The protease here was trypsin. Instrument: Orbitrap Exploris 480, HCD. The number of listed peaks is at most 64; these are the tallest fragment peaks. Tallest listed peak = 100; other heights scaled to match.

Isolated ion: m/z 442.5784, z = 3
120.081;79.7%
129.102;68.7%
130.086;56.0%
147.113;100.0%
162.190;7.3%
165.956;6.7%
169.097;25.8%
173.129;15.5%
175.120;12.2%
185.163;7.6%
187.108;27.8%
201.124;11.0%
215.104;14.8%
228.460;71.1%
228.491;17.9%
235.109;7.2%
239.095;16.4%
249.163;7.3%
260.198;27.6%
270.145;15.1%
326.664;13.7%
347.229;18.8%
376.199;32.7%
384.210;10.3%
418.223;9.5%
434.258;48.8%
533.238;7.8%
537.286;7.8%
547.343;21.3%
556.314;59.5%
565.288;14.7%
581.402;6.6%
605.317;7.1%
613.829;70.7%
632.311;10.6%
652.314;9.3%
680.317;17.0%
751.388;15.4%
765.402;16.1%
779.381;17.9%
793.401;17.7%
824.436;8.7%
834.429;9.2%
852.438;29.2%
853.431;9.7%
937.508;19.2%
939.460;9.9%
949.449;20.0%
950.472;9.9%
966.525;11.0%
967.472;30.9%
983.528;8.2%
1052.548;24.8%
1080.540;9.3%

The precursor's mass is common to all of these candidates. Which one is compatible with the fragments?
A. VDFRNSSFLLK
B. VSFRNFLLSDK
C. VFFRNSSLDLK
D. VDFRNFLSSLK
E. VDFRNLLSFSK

The answer is D. Compare the matched b and y ions: 6 for A, 5 for B, 5 for C, 10 for D and 5 for E.

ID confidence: secure
Peak identities: 120.081 (F immonium) | 129.102 (y1-H2O) | 130.086 (y1-NH3) | 147.113 (y1) | 173.129 (internal LS-CO) | 187.108 (a2) | 201.124 (internal LS) | 215.104 (b2) | 260.198 (y2) | 347.229 (y3) | 434.258 (y4) | 547.343 (y5) | 556.314 (y9 2+) | 565.288 (internal FRNF) | 605.317 (y10-NH3 2+) | 613.829 (y10 2+) | 632.311 (b5) | 751.388 (a6) | 779.381 (b6)